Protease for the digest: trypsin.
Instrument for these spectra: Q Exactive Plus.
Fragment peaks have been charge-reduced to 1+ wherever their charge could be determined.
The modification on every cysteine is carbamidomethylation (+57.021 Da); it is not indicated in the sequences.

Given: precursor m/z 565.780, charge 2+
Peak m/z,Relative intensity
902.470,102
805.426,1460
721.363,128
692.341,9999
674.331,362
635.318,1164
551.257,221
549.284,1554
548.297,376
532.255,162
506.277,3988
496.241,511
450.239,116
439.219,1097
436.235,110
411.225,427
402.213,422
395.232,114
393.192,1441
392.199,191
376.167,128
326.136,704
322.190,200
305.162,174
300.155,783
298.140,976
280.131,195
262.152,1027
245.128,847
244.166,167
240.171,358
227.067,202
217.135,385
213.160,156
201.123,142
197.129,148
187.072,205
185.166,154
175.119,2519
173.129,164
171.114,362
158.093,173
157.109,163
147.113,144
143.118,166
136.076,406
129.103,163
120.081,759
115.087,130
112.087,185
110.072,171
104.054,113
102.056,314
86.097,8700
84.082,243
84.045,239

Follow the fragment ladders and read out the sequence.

The precursor ion at m/z 565.780 carries charge 2+, so its neutral mass is 1129.545 Da.

y-ion ladder, read starting at the C-terminus, from H2O plus a proton (19.018):
y1 175.119: +156.101 = R
y2 262.152: +87.033 = S
y3 393.192: +131.040 = M
y4 506.277: +113.085 = L/I
y5 635.318: +129.041 = E
y6 692.341: +57.023 = G
y7 805.426: +113.085 = L/I
Subtracting the last y ion from MH+: 325.13 = an unresolved gap

b ladder, read from the N-terminal end, beginning with a proton (1.007):
b? 227.067: +226.060 = an unresolved gap
b? 326.136: +99.069 = V
b? 439.219: +113.083 = L/I
b? 496.241: +57.022 = G

These steps get as far as (226.060 Da)VLGELMSR, leaving the gaps open. L is written for L/I.

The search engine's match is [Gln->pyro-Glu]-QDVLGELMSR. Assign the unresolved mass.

Gap 226.060 -> [Gln->pyro-Glu]-QD (226.059)
Total: 1129.544 Da calculated, 1129.545 Da from the precursor.

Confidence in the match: 0.99
Ions assigned: [(692.341, "y(6)"), (86.097, "imm(L/I)"), (506.277, "y(4)"), (175.119, "y(1)"), (805.426, "y(7)"), (393.192, "y(3)"), (635.318, "y(5)"), (439.219, "b(4)"), (262.152, "y(2)"), (298.140, "a(3)"), (245.128, "y(2)-NH3"), (300.155, "internal LGE"), (326.136, "b(3)"), (496.241, "b(5)"), (411.225, "a(4)"), (171.114, "internal LG"), (674.331, "y(6)-H2O"), (102.056, "imm(E)"), (84.045, "a(1)"), (187.072, "internal GE"), (227.067, "b(2)"), (112.087, "imm(R-NH3)"), (158.093, "y(1)-NH3"), (143.118, "internal LG-CO"), (157.109, "y(1)-H2O"), (213.160, "internal VL"), (185.166, "internal VL-CO"), (376.167, "y(3)-NH3"), (104.054, "imm(M)")]